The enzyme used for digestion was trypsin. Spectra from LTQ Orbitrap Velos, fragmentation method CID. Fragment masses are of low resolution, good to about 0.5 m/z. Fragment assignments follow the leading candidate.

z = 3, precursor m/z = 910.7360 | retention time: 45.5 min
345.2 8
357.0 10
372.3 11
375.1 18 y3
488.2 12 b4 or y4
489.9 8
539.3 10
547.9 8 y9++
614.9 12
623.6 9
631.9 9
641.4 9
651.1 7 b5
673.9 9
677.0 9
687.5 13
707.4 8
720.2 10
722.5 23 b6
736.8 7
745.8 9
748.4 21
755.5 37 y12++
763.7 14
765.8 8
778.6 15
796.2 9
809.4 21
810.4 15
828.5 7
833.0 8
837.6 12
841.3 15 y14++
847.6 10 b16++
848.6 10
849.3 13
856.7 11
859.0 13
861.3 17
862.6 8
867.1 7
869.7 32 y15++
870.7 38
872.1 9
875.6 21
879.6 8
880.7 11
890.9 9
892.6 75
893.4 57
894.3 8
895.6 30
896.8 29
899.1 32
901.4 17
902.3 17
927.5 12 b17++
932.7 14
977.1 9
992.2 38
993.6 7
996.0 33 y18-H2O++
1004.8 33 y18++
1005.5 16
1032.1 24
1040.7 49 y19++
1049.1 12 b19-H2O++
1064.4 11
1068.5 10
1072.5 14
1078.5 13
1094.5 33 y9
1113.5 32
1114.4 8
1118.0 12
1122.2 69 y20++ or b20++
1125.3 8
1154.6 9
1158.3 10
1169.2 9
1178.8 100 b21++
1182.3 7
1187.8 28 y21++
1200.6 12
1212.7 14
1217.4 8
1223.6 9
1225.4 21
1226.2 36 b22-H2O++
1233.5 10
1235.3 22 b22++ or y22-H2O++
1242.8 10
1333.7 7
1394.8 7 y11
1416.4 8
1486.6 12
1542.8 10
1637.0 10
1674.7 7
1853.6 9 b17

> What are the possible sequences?
* DQIMYAGNVGTADNWGC(cam)NM(ox)QIIDK 0.98

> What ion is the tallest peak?
At m/z 1178.8: b21++, corresponding to the first 21 residues (DQIMYAGNVGTADNWGCNMQI), charge 2+.

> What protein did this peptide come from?
Allergen Asp f 4 like protein (HYQ45_000607, A0A8I3AXF4), residues 102 to 125; the same sequence is also encoded elsewhere (other genes: 4).

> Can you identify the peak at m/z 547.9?
Peak m/z 547.9 -> y9++: the last 9 residues (GCNMQIIDK), charge 2+.